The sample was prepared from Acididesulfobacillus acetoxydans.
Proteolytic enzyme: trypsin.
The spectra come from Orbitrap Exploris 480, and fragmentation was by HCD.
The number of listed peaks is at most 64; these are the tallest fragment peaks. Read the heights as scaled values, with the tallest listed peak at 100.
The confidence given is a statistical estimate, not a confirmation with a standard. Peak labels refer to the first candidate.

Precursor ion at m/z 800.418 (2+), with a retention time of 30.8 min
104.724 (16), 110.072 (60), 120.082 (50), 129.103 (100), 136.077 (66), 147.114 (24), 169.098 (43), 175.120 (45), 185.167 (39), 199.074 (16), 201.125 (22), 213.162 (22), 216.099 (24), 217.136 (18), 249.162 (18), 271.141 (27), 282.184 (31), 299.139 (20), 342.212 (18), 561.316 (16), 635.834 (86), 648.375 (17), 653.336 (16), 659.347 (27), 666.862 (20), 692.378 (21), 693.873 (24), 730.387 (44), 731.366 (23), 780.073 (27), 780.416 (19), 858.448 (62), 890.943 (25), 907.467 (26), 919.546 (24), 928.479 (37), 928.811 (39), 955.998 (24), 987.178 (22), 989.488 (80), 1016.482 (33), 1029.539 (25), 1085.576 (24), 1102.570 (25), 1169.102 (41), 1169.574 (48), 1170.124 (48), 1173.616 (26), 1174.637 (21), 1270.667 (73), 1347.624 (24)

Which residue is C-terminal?
Arginine (R).

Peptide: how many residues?
15 residues.

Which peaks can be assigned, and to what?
{"175.120": "y1", "659.347": "y6", "730.387": "y7", "858.448": "y8", "989.488": "y9", "1102.570": "y10", "1173.616": "y11", "1270.667": "y12", "635.834": "y12^2", "692.378": "y13^2", "199.074": "b2-18", "271.141": "QAA internal", "282.184": "LPA internal"}

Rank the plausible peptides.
{"ESLPALMQAAEVQGR": "99%"}

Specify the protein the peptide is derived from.
MazG nucleotide pyrophosphohydrolase domain protein (DEACI_0533, A0A8S0W6J5), residues 360 to 374.

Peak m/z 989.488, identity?
mz=989.488; ion=y9; description=the last 9 residues (MQAAEVQGR), charge 1+

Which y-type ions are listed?
y1, y6, y7, y8, y9, y10, y11, y12 and y13.

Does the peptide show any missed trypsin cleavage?
No, none.